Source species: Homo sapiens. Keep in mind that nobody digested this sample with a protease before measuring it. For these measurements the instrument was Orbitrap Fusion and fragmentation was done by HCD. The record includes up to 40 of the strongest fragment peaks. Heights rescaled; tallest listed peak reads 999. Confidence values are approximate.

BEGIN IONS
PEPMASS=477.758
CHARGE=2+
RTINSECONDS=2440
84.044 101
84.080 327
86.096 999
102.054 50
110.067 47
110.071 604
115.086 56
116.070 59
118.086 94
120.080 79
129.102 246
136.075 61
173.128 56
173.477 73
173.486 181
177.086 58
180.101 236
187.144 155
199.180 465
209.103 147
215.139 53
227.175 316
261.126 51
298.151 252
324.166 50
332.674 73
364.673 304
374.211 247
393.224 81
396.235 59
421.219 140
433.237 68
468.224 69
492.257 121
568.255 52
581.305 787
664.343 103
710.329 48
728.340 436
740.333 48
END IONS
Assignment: LLM[+15.9949]PSVHAA
Certainty: secure, 99%
Formula: C42H71N11O12S | Calculated mass: 953.5004 Da | Share of listed intensity explained: 70% | Source protein: Transcription cofactor vestigial-like protein 3 (VGLL3, A8MV65) | Location: 262-270 | Organism: Homo sapiens | Neutral mass: 953.501 Da
Annotated peaks:
  86.096 immonium L/I
  110.071 immonium H
  199.180 a2
  209.103 int(HA)
  227.175 b2
  261.126 int(LM[+15.9949])
  298.151 y3
  324.166 int(SVH)
  332.674 y7-CH4SO++
  364.673 y7++
  374.211 b3
  421.219 y8++
  433.237 b8++
  492.257 int(PSVHA)
  581.305 y6
  664.343 y7-CH4SO
  710.329 y7-H2O
  728.340 y7